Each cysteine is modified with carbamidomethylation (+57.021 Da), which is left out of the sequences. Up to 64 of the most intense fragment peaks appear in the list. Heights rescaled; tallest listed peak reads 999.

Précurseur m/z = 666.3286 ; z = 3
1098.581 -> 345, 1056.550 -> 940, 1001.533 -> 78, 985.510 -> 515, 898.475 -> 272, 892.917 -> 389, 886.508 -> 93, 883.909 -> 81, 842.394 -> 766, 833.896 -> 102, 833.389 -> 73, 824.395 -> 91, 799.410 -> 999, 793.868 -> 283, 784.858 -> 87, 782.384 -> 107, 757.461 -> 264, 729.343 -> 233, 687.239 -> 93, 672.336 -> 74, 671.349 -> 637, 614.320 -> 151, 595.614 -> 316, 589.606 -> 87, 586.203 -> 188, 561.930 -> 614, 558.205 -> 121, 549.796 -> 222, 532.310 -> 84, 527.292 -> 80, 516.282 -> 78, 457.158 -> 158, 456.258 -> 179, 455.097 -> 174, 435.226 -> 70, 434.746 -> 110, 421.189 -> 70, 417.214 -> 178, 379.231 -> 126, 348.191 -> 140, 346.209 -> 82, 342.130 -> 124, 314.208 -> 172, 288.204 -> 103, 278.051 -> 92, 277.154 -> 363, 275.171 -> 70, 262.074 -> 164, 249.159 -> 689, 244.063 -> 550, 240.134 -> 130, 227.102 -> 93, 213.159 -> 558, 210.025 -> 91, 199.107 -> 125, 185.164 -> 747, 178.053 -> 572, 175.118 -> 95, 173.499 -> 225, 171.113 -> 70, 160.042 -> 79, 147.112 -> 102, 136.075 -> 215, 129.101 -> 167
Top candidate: LVTPEDDEPDEPKSVAQK
Assignment confidence: 99%
Close rivals: none
PTMs: none
Monoisotopic mass: 1995.9637 Da
Explained intensity: 44%
Protein match: Protein VAC14 homolog (Vac14, Q80WQ2)
Residues whose order the peaks leave open: L1-V2, P12-K13, S14-V15
Identified fragments: 147.11 [y1+], 275.17 [y2+], 346.21 [y3+], 532.31 [y5+], 757.46 [y7+], 379.23 [y7++], 886.51 [y8+], 1001.53 [y9+], 1098.58 [y10+], 549.80 [y10++], 614.32 [y11++], 729.34 [y13++], 793.87 [y14++], 842.39 [y15++], 561.93 [y15+++], 892.92 [y16++], 595.61 [y16+++], 213.16 [b2+], 314.21 [b3+], 129.10 [y1-H2O+], 434.75 [y8-H2O++], 784.86 [y14-H2O++], 833.39 [y15-H2O++], 883.91 [y16-H2O++], 185.16 [a2+], 342.13 [int PED], 457.16 [int PEDD], 586.20 [int PEDDE], 833.90 [y15-H2O++ isotope]

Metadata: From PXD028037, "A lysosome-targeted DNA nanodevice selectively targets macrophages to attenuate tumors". Origin (species): Mus musculus. Proteins were cut into peptides with trypsin. Spectra from Orbitrap Fusion Lumos, fragmentation method HCD.